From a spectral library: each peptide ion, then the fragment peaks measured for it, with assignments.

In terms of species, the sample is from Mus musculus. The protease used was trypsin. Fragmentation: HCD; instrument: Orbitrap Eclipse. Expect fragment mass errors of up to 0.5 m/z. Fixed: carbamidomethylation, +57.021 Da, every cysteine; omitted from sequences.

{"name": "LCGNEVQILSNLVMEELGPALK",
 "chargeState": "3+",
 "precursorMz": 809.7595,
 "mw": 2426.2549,
 "peaks": [[200.1, 228], [201.1, 106], [202.2, 110], [227.1, 132], [233.1, 123], [260.2, 144, "y2"], [261.1, 161], [274.1, 107, "b2"], [315.1, 142], [347.2, 165], [369.3, 126], [400.3, 173], [401.2, 180], [428.3, 438, "y4"], [429.4, 263], [445.1, 117], [446.3, 168], [457.8, 316, "b8^2"], [458.8, 133], [463.2, 101], [485.4, 537, "y5"], [486.5, 165, "y5 iso1"], [514.5, 211], [515.7, 149], [526.4, 97], [560.3, 110], [574.2, 116, "b5"], [595.0, 135], [596.4, 97], [598.4, 207, "y6"], [602.7, 130], [606.0, 115, "b11-H2O^2"], [616.8, 103], [657.3, 105, "y12^2"], [669.0, 124], [671.3, 400, "b12^2"], [672.1, 310], [673.3, 171], [678.7, 125], [688.4, 115], [697.2, 142], [721.3, 166], [727.3, 253, "y7"], [743.6, 118], [768.3, 99], [782.3, 130], [784.4, 166], [792.2, 212], [801.4, 390, "b7"], [802.3, 165, "b7 iso1"], [856.5, 321, "y8"], [857.4, 179, "y8 iso1"], [890.0, 267], [897.5, 121], [914.4, 217, "b8"], [915.5, 270, "b16^2"], [946.5, 98], [987.6, 1000, "y9"], [988.7, 385, "y9 iso1"], [989.6, 134], [1027.5, 136, "b9"], [1054.6, 98], [1068.7, 162], [1069.5, 107]]}
Certainty: almost certain, 99%